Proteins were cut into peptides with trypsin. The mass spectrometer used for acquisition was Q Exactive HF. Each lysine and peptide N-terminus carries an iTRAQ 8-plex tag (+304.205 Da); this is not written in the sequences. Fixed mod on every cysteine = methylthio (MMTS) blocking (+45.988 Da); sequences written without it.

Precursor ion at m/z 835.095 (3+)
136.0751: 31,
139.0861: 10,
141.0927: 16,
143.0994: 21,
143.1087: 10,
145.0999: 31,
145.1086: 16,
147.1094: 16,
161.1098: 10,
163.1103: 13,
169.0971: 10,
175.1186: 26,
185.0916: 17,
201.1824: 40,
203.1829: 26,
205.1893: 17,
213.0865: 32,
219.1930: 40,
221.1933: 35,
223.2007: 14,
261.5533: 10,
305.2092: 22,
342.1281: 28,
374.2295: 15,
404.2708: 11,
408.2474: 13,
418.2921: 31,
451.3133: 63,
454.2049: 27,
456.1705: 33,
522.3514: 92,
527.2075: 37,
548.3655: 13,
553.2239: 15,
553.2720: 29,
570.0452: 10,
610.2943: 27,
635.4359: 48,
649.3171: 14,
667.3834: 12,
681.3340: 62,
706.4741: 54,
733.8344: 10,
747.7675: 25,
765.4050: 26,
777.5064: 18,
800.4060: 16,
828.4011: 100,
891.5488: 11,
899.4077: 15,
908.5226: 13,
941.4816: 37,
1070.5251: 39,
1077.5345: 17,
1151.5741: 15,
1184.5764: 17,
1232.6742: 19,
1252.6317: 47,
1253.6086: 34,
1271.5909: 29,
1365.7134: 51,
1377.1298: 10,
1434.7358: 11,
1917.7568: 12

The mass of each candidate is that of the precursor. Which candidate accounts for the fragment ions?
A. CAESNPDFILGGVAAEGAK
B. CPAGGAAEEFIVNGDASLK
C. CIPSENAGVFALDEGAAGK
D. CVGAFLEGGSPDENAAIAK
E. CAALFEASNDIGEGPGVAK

Choose D, CVGAFLEGGSPDENAAIAK. b and y ions matched to peaks: 3 for A, 3 for B, 2 for C, 16 for D and 3 for E.

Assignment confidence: secure, 99%
Ions assigned:
* 451.31 = y1
* 522.35 = y2
* 635.44 = y3
* 706.47 = y4
* 777.51 = y5
* 891.55 = y6
* 1232.67 = y9
* 454.20 = b1
* 553.27 = b2
* 610.29 = b3
* 681.33 = b4
* 828.40 = b5
* 941.48 = b6
* 1070.53 = b7
* 1184.58 = b9
* 1271.59 = b10
* 800.41 = a5
* 185.09 = internal SP
* 213.09 = internal PD
* 342.13 = internal PDE
* 456.17 = internal PDEN
* 527.21 = internal PDENA
* 305.21 = whole tag